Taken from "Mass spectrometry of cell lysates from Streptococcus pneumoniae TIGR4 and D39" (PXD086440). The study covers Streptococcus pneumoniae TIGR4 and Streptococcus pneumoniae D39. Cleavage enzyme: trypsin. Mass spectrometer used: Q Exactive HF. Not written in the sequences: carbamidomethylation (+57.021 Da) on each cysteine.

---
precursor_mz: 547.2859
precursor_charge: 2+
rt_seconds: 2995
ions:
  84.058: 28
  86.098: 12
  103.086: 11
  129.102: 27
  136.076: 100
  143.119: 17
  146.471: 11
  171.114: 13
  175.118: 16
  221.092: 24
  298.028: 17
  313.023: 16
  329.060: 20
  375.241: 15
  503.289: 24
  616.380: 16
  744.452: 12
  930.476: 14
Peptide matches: {"YGEQLQISR": "99%"}
Modifications: none | Matched intensity: 53% | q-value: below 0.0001 | Taxon: Streptococcus pneumoniae | Measured neutral mass: 1092.557 Da | Order taken from the database: Y1-G2, E3-Q4, I7-S8
Fragment ions: 86.10 is immonium L/I, 136.08 is immonium Y, 175.12 is y(1), 221.09 is b(2), 375.24 is y(3), 503.29 is y(4), 616.38 is y(5)